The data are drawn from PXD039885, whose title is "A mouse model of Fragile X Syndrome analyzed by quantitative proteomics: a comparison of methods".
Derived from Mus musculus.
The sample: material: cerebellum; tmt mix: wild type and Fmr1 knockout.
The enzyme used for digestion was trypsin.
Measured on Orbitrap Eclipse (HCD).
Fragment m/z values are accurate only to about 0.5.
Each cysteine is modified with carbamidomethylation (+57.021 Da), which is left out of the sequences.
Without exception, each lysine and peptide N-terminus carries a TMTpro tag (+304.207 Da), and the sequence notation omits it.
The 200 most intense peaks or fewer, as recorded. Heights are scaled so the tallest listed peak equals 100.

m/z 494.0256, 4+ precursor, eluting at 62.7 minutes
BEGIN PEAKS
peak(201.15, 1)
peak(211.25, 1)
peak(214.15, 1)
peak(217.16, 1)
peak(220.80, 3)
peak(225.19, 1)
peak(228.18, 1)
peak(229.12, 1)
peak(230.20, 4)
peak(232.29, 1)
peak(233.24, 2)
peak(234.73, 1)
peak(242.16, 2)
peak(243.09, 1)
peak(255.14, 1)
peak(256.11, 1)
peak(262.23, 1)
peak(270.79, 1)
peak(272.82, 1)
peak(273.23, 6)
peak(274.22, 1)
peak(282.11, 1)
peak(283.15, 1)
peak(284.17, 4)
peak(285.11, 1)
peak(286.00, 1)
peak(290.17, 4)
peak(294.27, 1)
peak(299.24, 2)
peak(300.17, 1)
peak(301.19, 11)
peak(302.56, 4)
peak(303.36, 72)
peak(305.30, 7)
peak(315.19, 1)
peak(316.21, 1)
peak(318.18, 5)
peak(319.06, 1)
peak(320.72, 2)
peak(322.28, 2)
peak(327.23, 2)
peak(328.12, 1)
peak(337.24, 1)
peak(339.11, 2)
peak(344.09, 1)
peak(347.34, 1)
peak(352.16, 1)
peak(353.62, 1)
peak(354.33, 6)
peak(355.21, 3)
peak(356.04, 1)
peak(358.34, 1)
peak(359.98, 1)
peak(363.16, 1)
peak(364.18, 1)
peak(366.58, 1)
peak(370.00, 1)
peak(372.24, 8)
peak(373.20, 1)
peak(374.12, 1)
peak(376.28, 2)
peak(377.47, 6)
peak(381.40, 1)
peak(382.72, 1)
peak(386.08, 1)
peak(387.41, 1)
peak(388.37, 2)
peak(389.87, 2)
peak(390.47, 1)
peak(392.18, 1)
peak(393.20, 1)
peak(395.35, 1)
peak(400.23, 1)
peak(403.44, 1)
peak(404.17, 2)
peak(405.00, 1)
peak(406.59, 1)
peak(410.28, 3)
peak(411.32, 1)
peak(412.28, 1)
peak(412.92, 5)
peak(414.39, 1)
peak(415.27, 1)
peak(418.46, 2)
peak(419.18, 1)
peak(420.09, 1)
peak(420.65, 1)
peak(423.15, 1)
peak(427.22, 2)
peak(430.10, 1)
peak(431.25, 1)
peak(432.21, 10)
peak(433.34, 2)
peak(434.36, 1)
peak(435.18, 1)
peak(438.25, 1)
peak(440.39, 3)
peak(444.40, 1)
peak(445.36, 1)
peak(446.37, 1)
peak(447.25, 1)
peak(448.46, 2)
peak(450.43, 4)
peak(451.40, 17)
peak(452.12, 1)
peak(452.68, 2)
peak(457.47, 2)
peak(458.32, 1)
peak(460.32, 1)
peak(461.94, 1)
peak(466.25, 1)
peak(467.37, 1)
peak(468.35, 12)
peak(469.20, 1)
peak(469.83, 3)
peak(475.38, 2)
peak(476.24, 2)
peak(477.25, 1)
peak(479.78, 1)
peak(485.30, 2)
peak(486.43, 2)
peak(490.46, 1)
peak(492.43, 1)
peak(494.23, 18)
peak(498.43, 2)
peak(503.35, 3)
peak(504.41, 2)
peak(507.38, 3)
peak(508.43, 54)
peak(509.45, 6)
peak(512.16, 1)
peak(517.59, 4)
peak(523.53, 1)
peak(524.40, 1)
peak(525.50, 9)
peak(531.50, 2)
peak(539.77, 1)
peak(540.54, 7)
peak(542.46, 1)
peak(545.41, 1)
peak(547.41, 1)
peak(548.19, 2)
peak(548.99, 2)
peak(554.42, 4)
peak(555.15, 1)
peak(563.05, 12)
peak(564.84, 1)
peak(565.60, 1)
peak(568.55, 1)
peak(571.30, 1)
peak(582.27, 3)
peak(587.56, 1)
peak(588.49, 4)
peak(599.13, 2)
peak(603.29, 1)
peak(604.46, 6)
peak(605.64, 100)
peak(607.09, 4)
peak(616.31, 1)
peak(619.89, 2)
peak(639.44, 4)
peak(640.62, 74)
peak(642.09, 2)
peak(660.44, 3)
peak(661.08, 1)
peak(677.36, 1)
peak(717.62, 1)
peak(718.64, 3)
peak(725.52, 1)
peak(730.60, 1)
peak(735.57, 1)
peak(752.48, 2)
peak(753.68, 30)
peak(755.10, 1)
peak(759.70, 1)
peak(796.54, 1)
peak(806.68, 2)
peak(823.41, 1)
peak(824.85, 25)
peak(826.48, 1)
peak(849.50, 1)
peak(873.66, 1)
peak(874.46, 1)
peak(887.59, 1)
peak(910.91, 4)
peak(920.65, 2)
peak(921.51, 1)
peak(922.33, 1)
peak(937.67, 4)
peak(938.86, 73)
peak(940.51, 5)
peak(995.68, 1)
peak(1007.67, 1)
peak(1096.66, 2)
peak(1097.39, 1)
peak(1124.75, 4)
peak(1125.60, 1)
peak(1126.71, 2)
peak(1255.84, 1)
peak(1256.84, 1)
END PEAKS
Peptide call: YGDLANWMIPGK (prob. 0.99)
Chemical formula: C79[13C]14H143N17[15N]4O23S; Theoretical neutral mass: 1972.0737 Da; Bond coverage: 10 of 11; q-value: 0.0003; Order not shown by the fragments: L4-A5
What each peak is:
| m/z | ion |
|---|---|
| 303.36 | y3++ |
| 451.40 | y1+ |
| 468.35 | b1+ |
| 469.20 | b1+ M+1 |
| 508.43 | y2+ |
| 509.45 | y2+ M+1 |
| 525.50 | b2+ |
| 563.05 | b7++ |
| 605.64 | y3+ |
| 640.62 | b3+ |
| 718.64 | y4+ |
| 753.68 | b4+ or y11++ |
| 824.85 | b5+ |
| 938.86 | b6+ |
| 1124.75 | b7+ |
| 1125.60 | b7+ M+1 |